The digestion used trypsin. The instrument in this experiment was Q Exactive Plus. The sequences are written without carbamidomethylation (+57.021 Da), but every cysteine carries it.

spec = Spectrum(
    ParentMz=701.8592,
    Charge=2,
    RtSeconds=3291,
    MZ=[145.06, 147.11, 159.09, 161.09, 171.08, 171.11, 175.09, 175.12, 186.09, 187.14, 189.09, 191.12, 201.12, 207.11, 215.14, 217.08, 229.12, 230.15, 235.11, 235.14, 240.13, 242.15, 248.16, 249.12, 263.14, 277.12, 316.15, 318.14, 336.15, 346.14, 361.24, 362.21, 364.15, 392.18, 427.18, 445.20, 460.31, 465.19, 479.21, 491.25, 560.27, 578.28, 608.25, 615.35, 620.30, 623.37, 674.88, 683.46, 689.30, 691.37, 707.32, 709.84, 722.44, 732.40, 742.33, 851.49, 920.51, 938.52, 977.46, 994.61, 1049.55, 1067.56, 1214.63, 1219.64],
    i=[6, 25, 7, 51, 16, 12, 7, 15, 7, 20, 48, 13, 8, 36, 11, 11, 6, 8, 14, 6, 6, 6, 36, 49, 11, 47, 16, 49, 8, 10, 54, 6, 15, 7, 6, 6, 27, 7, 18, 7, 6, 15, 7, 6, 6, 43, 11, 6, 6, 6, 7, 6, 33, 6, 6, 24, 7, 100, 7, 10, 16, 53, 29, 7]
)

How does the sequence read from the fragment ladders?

With m/z 701.8592 and charge 2+, the precursor has a neutral mass of 1401.704 Da.

From the C-terminus, the y series, with water plus one proton (19.018) as its origin:
y1 147.11: +128.09 = K
y2 248.16: +101.05 = T
y3 361.24: +113.08 = L/I
y4 460.31: +99.07 = V
y5 623.37: +163.06 = Y
y6 722.44: +99.07 = V
y7 851.49: +129.05 = E
y8 938.52: +87.03 = S
y9 1067.56: +129.04 = E
y10 1214.63: +147.07 = F
From: last y ion; to: whole peptide (MH+); difference: 188.08 = perhaps G + M, or S + T (order unknown)

b ladder as read from the N-terminus, with a proton (1.007) as the base:
b2 189.09: +188.08 = perhaps S + T (order unknown)
b3 336.15: +147.06 = F
b4 465.19: +129.04 = E

What the steps support is [gap 188.08]FESEVYVLTK; they leave the rest open. L = Leu or Ile.

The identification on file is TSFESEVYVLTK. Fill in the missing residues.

188.08 = TS (calculated 188.080)
Whole peptide: calculated 1401.703 Da, measured 1401.704.

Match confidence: 0.99
Peak identities: 147.11 y1, 161.09 a2, 171.08 b2-H2O, 187.14 int(LT-CO), 189.09 b2, 201.12 int(EV-CO), 207.11 int(SF-CO), 215.14 int(LT), 217.08 int(ES), 229.12 int(EV), 230.15 y2-H2O, 235.11 int(SF), 235.14 int(VY-CO), 248.16 y2, 249.12 int(FE-CO), 263.14 int(VY), 277.12 int(FE), 316.15 int(SEV), 318.14 b3-H2O, 336.15 b3, 346.14 int(SFE-H2O), 361.24 y3, 362.21 int(VYV), 364.15 int(SFE), 392.18 int(EVY), 460.31 y4, 465.19 b4, 479.21 int(SEVY), 491.25 int(EVYV), 623.37 y5, 722.44 y6, 851.49 y7, 920.51 y8-H2O, 938.52 y8, 1049.55 y9-H2O, 1067.56 y9, 1214.63 y10